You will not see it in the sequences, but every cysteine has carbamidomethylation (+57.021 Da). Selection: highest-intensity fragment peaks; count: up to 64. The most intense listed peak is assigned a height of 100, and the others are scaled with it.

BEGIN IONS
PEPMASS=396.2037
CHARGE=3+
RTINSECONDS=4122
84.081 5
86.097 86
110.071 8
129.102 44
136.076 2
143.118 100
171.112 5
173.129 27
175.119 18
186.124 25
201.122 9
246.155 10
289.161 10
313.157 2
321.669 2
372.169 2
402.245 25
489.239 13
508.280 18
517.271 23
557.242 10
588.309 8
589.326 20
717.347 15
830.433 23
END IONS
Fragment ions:
175.119 → y1
289.161 → y2
402.245 → y3
517.271 → y4
372.169 → b3
557.242 → b5
86.097 → imm L/I
110.071 → imm H
136.076 → imm Y
ID: AYHANIDINR
P(correct): 0.99
Competing matches: -
Modified residues: none | Calculated mass: 1185.5891 Da | Matched intensity: 36% | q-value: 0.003 | From protein: DNA polymerase III subunit alpha (dnaEA, Q88MG5) | Residues the ladder does not order: A1-H3, A4-N5
Further peaks fit a co-eluting peptide: GIGKLEVNEAR (3+), giving b2 171.112, y2 246.155, y4 489.239, y5 588.309, y6 717.347, y7 830.433

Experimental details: The sample comes from Pseudomonas putida KT2440. Recorded for this sample: strain: PaW85 (KT2440 isogenic); material: whole cells; genotype: truA deletion; medium: M9 glucose + casamino acids; time: mid-log phase. Proteins were proteolysed with trypsin. Acquisition instrument: LTQ Orbitrap XL.